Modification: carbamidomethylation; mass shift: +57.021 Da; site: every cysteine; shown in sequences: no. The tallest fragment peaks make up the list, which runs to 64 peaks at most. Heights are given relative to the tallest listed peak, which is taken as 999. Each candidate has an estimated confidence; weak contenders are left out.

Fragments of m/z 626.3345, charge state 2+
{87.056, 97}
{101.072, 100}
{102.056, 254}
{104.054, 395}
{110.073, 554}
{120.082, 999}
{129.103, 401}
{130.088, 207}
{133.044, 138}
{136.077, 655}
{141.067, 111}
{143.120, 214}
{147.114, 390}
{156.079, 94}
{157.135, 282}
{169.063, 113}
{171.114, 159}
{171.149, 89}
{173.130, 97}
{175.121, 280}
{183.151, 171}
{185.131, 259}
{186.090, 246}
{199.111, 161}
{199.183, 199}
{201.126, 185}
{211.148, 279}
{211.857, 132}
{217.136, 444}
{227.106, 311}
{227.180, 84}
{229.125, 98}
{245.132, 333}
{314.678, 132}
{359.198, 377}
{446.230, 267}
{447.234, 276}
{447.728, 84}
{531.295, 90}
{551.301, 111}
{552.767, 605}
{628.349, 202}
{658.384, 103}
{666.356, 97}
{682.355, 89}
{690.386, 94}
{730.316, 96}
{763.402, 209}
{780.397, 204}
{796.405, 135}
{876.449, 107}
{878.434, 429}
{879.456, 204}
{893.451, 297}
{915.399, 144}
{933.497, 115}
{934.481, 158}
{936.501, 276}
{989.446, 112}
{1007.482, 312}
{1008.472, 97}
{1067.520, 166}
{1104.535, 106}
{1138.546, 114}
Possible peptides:
#1 LAMGVNLTSMSK (prob. 99%)
Molecular formula: C52H94N14O17S2
Bonds covered: 7 of 11
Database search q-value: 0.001
Peptide ends: one end was not made by the enzyme
Marked peaks:
| m/z | ion |
|---|---|
| 147.11 | y1 |
| 666.36 | y6 |
| 780.40 | y7 |
| 879.46 | y8 |
| 936.50 | y9 |
| 1067.52 | y10 |
| 1138.55 | y11 |
| 185.13 | b2 |
| 129.10 | y1-H2O |
| 130.09 | y1-NH3 |
| 682.36 | b7-NH3 |
| 157.14 | a2 |
| 87.06 | imm. N |
| 104.05 | imm. M |

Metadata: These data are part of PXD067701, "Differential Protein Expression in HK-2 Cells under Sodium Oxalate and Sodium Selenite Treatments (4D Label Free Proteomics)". Biological source: Homo sapiens. Sample details: strain: HK-2; material: cells. The proteins underwent trypsin digestion. The instrument was Q Exactive, and the fragmentation method was HCD.